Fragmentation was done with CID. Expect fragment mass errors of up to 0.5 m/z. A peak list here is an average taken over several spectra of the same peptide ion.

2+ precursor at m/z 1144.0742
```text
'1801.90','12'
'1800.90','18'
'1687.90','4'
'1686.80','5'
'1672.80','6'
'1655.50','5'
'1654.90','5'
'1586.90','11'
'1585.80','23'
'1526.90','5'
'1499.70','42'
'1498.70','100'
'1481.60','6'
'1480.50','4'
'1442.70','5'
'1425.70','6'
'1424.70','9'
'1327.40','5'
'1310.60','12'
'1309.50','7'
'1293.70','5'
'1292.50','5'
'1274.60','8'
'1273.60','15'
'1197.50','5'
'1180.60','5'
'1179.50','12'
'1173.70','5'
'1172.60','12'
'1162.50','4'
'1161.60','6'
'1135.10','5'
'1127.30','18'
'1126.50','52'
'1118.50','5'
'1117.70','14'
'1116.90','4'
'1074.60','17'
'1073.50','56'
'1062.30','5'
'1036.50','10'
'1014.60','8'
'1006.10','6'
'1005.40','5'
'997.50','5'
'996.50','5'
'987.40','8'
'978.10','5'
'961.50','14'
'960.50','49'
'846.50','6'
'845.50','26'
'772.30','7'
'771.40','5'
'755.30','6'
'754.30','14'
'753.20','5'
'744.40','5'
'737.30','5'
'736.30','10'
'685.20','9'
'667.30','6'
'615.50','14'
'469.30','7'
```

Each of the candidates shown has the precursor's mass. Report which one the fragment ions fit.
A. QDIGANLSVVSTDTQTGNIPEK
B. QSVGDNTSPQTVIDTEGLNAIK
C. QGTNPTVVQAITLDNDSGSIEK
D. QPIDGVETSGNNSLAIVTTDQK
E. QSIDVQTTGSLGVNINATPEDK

Answer: B

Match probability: 0.99
Fragment assignments:
615.50	y6+
744.40	y7+
845.50	y8+
960.50	y9+
1073.50	y10+
1172.60	y11+
1273.60	y12+
1498.70	y14+
1585.80	y15+
1686.80	y16+
1800.90	y17+
1036.50	y20++
1442.70	b14+
1672.80	b16+
469.30	b5-H2O+
685.20	b7-NH3+
771.40	b8-H2O+
772.30	b8-NH3+
996.50	b10-H2O+
1197.50	b12-NH3+
1309.50	b13-H2O+
1310.60	b13-NH3+
1424.70	b14-H2O+
1135.10	p-H2O++
846.50	y8+ isotope
961.50	y9+ isotope
1074.60	y10+ isotope
1173.70	y11+ isotope
1274.60	y12+ isotope
1499.70	y14+ isotope
1586.90	y15+ isotope
1687.90	y16+ isotope
1801.90	y17+ isotope